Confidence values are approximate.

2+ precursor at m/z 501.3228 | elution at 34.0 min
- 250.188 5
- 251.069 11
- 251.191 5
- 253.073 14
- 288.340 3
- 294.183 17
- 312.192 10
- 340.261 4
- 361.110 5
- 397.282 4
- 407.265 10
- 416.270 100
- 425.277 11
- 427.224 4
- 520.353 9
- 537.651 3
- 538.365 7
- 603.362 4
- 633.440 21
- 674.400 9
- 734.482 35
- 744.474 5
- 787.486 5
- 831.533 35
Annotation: 294.183 [y2], 312.192 [int. IPT], 340.261 [int. LLL], 407.265 [y3], 416.270 [y7²⁺], 425.277 [int. IPTL], 520.353 [y4], 538.365 [int. PTLLL], 633.440 [y5], 734.482 [y6], 831.533 [y7]
Proposed peptide: GIPTLLLFK
Conf.: 99%
Lower-ranked matches: -
Mass error: -1.1 ppm
Intensity explained: 77%
Cleavages seen: 6 of 8
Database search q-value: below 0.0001
Order not fixed by the main ion series: G1-I2, F8-K9

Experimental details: Digestion protease: trypsin. Instrument and fragmentation method: Orbitrap Exploris 480, HCD.